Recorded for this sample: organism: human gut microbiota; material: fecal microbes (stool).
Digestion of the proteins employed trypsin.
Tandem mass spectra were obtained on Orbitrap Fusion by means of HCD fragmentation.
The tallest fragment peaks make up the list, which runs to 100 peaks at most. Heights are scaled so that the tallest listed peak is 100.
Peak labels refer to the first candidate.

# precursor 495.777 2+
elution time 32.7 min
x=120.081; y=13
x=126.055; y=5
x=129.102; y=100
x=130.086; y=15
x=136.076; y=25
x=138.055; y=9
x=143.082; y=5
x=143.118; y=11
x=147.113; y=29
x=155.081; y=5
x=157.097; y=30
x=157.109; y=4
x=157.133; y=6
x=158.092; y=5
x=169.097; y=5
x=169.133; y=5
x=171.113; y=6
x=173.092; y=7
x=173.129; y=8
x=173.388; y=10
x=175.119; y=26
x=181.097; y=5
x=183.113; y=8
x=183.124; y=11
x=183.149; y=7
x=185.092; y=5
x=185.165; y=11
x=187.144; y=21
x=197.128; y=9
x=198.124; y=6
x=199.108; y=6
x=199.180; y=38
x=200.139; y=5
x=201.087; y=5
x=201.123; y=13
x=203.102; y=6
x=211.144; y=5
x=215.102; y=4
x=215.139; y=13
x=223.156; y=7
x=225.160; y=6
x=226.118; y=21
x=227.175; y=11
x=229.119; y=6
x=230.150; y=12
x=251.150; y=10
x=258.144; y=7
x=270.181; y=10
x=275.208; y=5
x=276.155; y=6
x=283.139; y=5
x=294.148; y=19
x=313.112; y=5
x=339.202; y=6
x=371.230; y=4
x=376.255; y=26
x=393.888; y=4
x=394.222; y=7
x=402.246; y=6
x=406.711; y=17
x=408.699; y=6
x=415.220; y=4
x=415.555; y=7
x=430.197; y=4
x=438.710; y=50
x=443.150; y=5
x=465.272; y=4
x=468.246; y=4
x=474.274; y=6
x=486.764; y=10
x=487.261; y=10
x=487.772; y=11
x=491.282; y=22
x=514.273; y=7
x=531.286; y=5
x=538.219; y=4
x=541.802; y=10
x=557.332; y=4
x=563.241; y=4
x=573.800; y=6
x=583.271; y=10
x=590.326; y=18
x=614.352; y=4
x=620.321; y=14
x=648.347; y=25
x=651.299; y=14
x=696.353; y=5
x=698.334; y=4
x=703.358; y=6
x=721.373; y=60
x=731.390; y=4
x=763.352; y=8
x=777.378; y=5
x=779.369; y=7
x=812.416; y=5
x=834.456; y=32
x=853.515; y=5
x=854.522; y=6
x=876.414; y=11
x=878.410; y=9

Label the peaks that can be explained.
147.113 (y1 +K); 275.208 (y2 +K); 376.255 (y3 +T); 491.282 (y4 +D); 620.321 (y5 +E); 721.373 (y6 +T); 834.456 (y7 +I); 157.097 (b1 +[Carbamyl]-I); 270.181 (b2 +I); 371.230 (b3 +T); 130.086 (y1-NH3); 703.358 (y6-H2O); 698.334 (b6-H2O); 129.102 (a1); 487.261 (precursor-NH3^2)

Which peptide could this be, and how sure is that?
[Carbamyl]-IITEDTKK
Reliability: high, 85%
Next best: n/a